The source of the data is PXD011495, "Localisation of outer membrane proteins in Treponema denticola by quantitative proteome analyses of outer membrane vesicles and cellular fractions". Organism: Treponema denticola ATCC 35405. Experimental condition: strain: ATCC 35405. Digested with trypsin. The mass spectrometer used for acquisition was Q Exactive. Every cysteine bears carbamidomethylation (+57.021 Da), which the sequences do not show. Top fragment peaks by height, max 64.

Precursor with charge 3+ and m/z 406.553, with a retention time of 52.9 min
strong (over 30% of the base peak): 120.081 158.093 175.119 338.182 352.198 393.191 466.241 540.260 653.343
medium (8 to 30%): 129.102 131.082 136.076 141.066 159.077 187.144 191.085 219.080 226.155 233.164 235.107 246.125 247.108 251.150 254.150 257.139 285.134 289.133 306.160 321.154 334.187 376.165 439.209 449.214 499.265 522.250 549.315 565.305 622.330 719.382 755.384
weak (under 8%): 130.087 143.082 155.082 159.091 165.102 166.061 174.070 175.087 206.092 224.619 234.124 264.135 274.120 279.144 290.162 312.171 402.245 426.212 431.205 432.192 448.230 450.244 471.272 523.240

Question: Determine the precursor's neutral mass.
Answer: 1216.637 Da, calculated as (m/z − 1.00728) × 3.

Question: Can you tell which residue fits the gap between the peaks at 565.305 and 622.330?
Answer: The peaks are 57.025 apart, matching glycine (G) with residue mass 57.021.

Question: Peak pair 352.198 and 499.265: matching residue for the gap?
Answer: The peaks are 147.067 apart, matching phenylalanine (F) with residue mass 147.068.

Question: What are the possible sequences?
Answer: TIHFPGVQYR
How sure: almost certain, 99%
Next best: n/a

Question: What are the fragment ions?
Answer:
175.119  y1
352.198  b3
120.081  immonium F
466.241  y3
653.343  b6
338.182  y2
158.093  y1-NH3
285.134  HF internal
449.214  y3-NH3
187.144  a2
257.139  HF-CO internal
499.265  b4
136.076  immonium Y
254.150  PGV internal
334.187  b3-H2O
439.209  HFPG internal
622.330  y5
719.382  y6
565.305  y4
251.150  IH internal
321.154  y2-NH3
471.272  a4
448.230  y3-H2O
155.082  PG internal

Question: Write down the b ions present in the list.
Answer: b3, b4 and b6.

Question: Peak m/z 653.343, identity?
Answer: The signal at m/z 653.343 corresponds to b6, namely the first 6 residues (TIHFPG), charge 1+.